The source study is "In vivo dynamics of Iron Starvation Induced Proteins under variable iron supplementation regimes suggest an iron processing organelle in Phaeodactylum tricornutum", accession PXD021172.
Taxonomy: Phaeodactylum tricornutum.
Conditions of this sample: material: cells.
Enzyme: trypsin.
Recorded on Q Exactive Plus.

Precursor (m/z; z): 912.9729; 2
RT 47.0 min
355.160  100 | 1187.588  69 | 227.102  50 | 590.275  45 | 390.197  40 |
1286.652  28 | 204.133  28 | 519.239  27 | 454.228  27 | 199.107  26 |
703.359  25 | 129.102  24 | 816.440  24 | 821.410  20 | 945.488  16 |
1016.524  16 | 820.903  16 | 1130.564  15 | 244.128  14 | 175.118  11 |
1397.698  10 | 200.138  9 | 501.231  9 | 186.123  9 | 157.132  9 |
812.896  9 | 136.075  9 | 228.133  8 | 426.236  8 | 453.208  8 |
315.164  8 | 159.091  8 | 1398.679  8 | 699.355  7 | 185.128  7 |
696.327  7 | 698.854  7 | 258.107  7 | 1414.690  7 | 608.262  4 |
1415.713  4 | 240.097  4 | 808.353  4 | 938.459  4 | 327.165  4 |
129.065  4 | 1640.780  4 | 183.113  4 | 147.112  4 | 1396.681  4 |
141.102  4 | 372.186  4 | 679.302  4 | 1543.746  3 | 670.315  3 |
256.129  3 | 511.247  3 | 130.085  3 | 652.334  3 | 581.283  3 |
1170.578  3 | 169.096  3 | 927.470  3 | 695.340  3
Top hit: LAPEQVGNAELLAEGEGK
Match confidence: 99%
Modifications: none
Monoisotopic mass: 1823.9265 Da
Intensity explained: 82%
Bond coverage: 14 of 17
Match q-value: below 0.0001
Source protein: cysteine--tRNA ligase (PHATRDRAFT_26346, B7FUX6)
Protein positions: 193-210
Protein's organism: Phaeodactylum tricornutum
Precursor neutral mass: 1823.931 Da
Peak labels: 355.160 int. PEQ; 1187.588 y_12; 227.102 int. PE; 590.275 y_6; 390.197 y_4; 1286.652 y_13; 204.133 y_2; 519.239 y_5; 454.228 int. PEQV; 199.107 int. PE-CO; 703.359 y_7; 129.102 y_1-H2O; 816.440 y_8; 821.410 y_16++ iso1; 945.488 y_9; 1016.524 y_10; 820.903 y_16++; 1130.564 y_11; 200.138 int. QV-CO; 501.231 y_5-H2O; 186.123 y_2-H2O; 157.132 a_2; 228.133 int. QV; 315.164 y_3-H2O; 699.355 y_14-H2O++ iso1; 185.128 b_2; 698.854 y_14-H2O++; 258.107 int. EQ; 240.097 int. EQ-H2O; 147.112 y_1; 141.102 int. AP-CO; 372.186 y_4-H2O; 1543.746 y_15; 511.247 int. PEQVG; 130.085 y_1-NH3; 169.096 int. AP; 927.470 y_9-H2O